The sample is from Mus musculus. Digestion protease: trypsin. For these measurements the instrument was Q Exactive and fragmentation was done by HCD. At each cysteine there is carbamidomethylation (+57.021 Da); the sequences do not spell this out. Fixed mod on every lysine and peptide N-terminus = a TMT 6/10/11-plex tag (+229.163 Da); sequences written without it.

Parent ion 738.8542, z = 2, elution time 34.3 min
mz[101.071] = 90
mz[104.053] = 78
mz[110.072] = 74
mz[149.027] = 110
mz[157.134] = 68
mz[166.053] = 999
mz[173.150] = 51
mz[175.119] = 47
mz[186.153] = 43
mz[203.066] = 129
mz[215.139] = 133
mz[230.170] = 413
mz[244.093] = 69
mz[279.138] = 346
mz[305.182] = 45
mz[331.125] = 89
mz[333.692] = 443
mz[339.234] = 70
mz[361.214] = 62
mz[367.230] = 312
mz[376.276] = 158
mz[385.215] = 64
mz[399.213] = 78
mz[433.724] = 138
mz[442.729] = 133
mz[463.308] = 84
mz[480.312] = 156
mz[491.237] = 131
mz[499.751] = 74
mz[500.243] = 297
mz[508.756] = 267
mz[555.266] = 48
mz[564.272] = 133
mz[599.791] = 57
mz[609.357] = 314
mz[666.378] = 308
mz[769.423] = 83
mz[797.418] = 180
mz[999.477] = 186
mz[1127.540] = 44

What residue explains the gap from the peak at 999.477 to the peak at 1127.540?
The gap amounts to 128.063; the matching residue is glutamine (Q) at residue mass 128.059.

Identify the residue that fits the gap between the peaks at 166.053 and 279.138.
A difference of 113.085 is observed; it matches leucine or isoleucine (L/I), residue mass 113.084.

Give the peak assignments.
y1 +M(+15.99)	166.053
y2 +I	279.138
b1 +H	367.230
b2 +L	480.312
b3 +E	609.357
b4 +G	666.378
b5 +M	797.418
b5^2	399.213
b6^2 +S	442.729
b7 +D	999.477
b7^2	500.243
b8 +Q	1127.540
b8^2	564.272
b9^2 +A	599.791
y2-CH4SO	215.139
b6-H2O^2	433.724
b7-H2O^2	491.237
b8-H2O^2	555.266
a1	339.234
a5	769.423
SD internal	203.066
DQ internal	244.093
SDQ internal	331.125
imm Q	101.071
imm M	104.053
imm H	110.072
whole tag	230.170

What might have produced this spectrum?
HLEGMSDQAIM(+15.99) (confidence 99%)

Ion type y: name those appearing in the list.
y1 and y2.

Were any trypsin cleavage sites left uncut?
The peptide contains none.